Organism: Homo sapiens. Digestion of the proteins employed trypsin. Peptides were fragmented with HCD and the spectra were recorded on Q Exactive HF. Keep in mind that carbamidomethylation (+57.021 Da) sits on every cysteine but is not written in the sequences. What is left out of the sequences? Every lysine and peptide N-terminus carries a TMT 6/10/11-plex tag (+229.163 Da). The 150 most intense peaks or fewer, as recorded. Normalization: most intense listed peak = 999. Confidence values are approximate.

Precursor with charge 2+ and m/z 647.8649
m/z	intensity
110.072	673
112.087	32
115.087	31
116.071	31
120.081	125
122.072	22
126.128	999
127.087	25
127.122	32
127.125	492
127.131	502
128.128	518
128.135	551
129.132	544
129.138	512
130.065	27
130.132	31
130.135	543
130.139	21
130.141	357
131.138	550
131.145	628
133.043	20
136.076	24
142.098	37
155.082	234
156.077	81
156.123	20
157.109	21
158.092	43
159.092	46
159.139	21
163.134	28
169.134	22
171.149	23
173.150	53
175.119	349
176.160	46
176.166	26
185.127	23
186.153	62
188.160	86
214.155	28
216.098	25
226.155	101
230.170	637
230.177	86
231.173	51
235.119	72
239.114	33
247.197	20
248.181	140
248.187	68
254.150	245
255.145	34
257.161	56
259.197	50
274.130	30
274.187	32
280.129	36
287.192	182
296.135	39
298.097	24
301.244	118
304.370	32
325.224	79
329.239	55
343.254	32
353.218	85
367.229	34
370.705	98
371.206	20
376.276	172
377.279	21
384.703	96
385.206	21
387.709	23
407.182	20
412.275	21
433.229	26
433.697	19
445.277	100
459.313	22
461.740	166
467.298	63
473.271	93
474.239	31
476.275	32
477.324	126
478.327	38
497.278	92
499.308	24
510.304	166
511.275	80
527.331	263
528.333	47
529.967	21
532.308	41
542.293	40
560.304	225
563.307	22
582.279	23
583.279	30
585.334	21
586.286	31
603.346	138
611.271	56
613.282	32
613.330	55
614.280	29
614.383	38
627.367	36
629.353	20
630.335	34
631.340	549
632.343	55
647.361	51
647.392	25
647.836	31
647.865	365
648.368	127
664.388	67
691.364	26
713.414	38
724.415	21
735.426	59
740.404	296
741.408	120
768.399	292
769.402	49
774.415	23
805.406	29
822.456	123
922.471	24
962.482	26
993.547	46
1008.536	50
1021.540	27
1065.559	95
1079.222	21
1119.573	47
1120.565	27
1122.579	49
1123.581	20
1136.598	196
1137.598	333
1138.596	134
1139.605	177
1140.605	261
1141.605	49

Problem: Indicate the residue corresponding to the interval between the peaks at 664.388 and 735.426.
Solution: The spacing comes out at 71.038. That corresponds to alanine (A), residue mass 71.037.

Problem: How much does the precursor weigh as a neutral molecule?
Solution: M = (m/z − 1.00728) × 2 = 1293.715 Da.

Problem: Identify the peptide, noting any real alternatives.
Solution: GWSAHPGVVR (very strong)

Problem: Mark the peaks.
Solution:
- 175.12: y1
- 274.19: y2
- 527.33: y5
- 664.39: y6
- 735.43: y7
- 822.46: y8
- 1008.54: y9
- 287.19: b1
- 473.27: b2
- 560.30: b3
- 631.34: b4
- 768.40: b5
- 384.70: b5^2
- 433.23: b6^2
- 922.47: b7
- 461.74: b7^2
- 1021.54: b8
- 511.28: b8^2
- 157.11: y1-H2O
- 158.09: y1-NH3
- 257.16: y2-NH3
- 510.30: y5-NH3
- 542.29: b3-H2O
- 613.33: b4-H2O
- 259.20: a1
- 445.28: a2
- 532.31: a3
- 603.35: a4
- 740.40: a5
- 993.55: a8
- 647.87: parent^2
- 127.09: int PG-CO
- 155.08: int PG
- 235.12: int HP
- 254.15: int PGV
- 296.14: int SAH
- 353.22: int PGVV
- 110.07: immonium H
- 112.09: immonium R-NH3
- 159.09: immonium W
- 230.17: whole tag
- 126.13: tag reporter
- 127.12: tag reporter
- 127.13: tag reporter
- 127.13: tag reporter
- 128.13: tag reporter
- 128.14: tag reporter
- 129.13: tag reporter
- 129.14: tag reporter
- 130.13: tag reporter
- 130.14: tag reporter
- 130.14: tag reporter
- 130.14: tag reporter
- 131.14: tag reporter
- 131.15: tag reporter
- 231.17: whole tag iso1
- 385.21: b5^2 iso1
- 528.33: y5 iso1
- 632.34: b4 iso1
- 648.37: parent^2 iso1
- 741.41: a5 iso1
- 769.40: b5 iso1

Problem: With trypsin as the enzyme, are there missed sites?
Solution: No site was missed.

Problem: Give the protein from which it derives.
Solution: Aldehyde dehydrogenase family 16 member A1 (ALDH16A1, Q8IZ83), residues 92 to 101.

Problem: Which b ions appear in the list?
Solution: b1, b2, b3, b4, b5, b6, b7 and b8.

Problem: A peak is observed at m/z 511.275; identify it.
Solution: The peak at m/z 511.275 comes from b8^2, that is, the first 8 residues (GWSAHPGV), charge 2+.